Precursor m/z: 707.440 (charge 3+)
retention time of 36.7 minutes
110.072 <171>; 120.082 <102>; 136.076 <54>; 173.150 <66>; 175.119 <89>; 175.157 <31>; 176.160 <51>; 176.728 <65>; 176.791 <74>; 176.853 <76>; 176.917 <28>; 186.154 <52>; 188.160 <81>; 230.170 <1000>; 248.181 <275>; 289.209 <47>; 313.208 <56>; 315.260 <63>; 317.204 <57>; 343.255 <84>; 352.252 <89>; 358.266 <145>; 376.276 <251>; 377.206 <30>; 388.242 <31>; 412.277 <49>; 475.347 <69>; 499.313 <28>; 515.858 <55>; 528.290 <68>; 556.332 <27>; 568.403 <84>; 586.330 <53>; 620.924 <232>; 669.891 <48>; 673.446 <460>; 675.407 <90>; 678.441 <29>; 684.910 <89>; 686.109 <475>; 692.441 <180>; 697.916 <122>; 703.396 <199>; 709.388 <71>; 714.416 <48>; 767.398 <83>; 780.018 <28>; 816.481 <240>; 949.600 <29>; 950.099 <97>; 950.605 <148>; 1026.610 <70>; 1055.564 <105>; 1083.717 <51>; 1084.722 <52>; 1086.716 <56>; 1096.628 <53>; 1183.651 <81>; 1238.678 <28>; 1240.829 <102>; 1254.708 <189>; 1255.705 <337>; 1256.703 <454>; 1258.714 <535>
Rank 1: (+229.16)-M(+15.99)VSGFIPLK(+229.16)PTVK(+229.16), almost certain
Mods: a TMT 6/10/11-plex tag on the N-terminus, oxidation on M1, a TMT 6/10/11-plex tag on K9 and a TMT 6/10/11-plex tag on K13
Elemental formula: C91[13C]12H173N18[15N]3O23S
Monoisotopic mass: 2119.3048 Da
Intensity explained: 41%
Bonds covered: 7 of 12
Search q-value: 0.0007
Ions assigned: 120.08 (imm(F)), 230.17 (intact tag), 358.27 (y1-H2O+), 376.28 (y1+), 377.21 (b1+), 412.28 (b2-CH4SO+), 475.35 (y2+), 515.86 (y5++), 556.33 (b4-CH4SO+), 620.92 (y7++), 673.45 (y4+), 686.11 (precursor-CH4SO+++), 703.40 (b5-CH4SO+), 767.40 (b5+), 816.48 (b6-CH4SO+)

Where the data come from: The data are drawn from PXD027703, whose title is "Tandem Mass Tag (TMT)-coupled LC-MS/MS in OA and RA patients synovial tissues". Taxonomy: Homo sapiens. Proteolytic enzyme: trypsin. Acquisition details: instrument Q Exactive, fragmentation HCD.